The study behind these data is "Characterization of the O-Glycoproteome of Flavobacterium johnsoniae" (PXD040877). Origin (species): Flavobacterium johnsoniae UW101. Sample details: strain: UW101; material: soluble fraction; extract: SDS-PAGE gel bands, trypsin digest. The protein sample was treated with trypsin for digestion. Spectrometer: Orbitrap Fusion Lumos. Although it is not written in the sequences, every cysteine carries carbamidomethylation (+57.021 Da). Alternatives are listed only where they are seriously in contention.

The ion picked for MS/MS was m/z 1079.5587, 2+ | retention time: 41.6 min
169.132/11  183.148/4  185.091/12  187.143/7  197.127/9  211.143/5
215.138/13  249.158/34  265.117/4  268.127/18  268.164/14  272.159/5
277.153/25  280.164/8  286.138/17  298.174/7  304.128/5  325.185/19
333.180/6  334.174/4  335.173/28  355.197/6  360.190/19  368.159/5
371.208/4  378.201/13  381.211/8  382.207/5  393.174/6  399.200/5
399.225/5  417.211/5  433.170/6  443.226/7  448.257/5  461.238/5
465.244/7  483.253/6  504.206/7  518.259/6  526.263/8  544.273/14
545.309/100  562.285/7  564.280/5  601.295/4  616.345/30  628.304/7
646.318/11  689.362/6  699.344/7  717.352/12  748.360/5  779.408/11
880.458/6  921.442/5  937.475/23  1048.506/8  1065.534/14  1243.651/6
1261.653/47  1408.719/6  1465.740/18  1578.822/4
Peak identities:
ion	m/z
y3	335.173
y4	448.257
y5	545.309
y6	616.345
y7	779.408
y8	880.458
y9	937.475
y10	1065.534
y12	1261.653
y13	1408.719
y14	1465.740
y15	1578.822
b2	277.153
b3	378.201
y10-NH3	1048.506
y12-H2O	1243.651
b3-H2O	360.190
b4-H2O	461.238
b5-H2O	562.285
a2	249.158
internal-PV-CO	169.132
internal-PI-CO	183.148
internal-IT-CO	187.143
internal-PV	197.127
internal-PI	211.143
internal-IT	215.138
internal-TY	265.117
internal-PIG	268.164
internal-TIG	272.159
internal-PVQ	325.185
internal-PVQG	382.207
internal-GTYA	393.174
internal-PVQGT	483.253
internal-PVQGTY	646.318
Likeliest peptide: YITTTIGFPVQGTYAPIGMK
Estimated confidence: 0.99
Theoretical neutral mass: 2157.1180 Da
Share of listed intensity explained: 71%
Bonds covered: 14 of 19
Organism: Flavobacterium johnsoniae